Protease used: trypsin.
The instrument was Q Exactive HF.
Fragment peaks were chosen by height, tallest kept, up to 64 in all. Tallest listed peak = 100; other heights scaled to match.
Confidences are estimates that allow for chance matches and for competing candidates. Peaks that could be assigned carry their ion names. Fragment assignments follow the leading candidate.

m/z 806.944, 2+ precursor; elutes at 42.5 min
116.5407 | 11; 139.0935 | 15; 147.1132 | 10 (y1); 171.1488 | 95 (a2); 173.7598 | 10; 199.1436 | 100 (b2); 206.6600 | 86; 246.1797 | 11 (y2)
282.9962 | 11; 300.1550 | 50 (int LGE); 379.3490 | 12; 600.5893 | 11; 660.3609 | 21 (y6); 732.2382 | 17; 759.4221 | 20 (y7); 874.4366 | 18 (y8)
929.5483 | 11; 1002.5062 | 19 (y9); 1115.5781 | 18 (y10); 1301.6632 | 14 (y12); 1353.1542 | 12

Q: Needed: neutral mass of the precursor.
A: (m/z − 1.00728) × 2 = 1611.873 Da.

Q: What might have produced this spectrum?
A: VVLGELQDVGEDIVK
Match probability: 0.99

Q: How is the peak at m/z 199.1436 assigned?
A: That peak, m/z 199.1436, is b2: the first 2 residues (VV), charge 1+.

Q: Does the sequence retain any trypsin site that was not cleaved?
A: The peptide contains none.